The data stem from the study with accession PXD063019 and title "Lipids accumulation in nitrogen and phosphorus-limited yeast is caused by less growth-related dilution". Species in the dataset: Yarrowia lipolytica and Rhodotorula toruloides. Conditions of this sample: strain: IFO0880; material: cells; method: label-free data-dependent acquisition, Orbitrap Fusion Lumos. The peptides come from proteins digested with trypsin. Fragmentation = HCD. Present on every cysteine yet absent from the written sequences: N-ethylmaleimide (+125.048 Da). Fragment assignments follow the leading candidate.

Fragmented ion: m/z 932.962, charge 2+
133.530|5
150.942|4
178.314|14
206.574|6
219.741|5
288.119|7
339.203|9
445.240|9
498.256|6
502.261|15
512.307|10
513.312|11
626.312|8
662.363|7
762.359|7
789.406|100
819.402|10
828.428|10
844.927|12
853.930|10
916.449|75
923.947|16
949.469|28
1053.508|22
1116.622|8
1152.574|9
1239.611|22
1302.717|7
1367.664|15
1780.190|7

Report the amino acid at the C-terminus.
K, that is, lysine.

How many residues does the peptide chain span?
It has 19 residues.

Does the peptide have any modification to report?
No, there is none to report.

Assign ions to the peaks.
y5 445.240; y6 502.261; y9 819.402; y10 916.449; y11 1053.508; y12 1152.574; y13 1239.611; y14 1367.664; y16++ 789.406; y17++ 853.930; b3 288.119; b5 498.256; b6 626.312; b9 949.469; y17-H2O++ 844.927; precursor-H2O++ 923.947; int(PLQ) 339.203; int(PLQSVH) 662.363

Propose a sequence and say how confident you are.
TGEPLQSVHPGPYGPGSGK
Confidence: 99%
Other possibilities: none

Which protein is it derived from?
60s ribosomal protein l7 (AAT19DRAFT_13756, A0A2T0ACG3, Rhodotorula toruloides), residues 180 to 198; number of other genes with the same peptide: 1.